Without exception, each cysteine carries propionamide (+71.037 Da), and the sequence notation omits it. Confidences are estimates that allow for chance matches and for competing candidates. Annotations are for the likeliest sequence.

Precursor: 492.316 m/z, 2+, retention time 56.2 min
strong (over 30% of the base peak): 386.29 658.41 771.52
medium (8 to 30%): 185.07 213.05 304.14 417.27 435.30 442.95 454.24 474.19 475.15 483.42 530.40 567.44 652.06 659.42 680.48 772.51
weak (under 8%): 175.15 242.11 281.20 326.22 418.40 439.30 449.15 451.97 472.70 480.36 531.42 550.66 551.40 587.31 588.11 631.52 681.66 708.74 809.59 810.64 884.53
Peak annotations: y1 +R (175.15) | y2 +E (304.14) | y3 +L (417.27) | y4 +L (530.40) | y5 +Q (658.41) | y6 +L (771.52) | y6^2 (386.29) | y7 +L (884.53) | y7^2 (442.95) | b2 +VL (213.05) | b3 +L (326.22) | b4 +Q (454.24) | b5 +L (567.44) | b6 +L (680.48) | b7 +E (809.59) | a2 (185.07) | prec-H2O^2 (483.42) | y3 13C (418.40) | y4 13C (531.42) | y5 13C (659.42) | b6 13C (681.66) | y6 13C (772.51) | b7 13C (810.64)
Call: VLLQLLER
How sure: 0.99
Mods: none | Chemical formula: C45H82N12O12 | Theoretical neutral mass: 982.6175 Da | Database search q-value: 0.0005 | Measured neutral mass: 982.617 Da | Order not shown by the fragments: none

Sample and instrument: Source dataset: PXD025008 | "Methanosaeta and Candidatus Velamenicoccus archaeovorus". Recorded for this sample: run type: fraction series; organism: Methanosaeta and Candidatus Velamenicoccus archaeovorus (enrichment culture); material: cells; medium: methanogenic medium with limonene as carbon source; fraction: gel slice 01. Cleavage enzyme: trypsin. Instrument: LTQ Orbitrap Velos, CID. The fragment scans are low resolution (about ±0.5 m/z).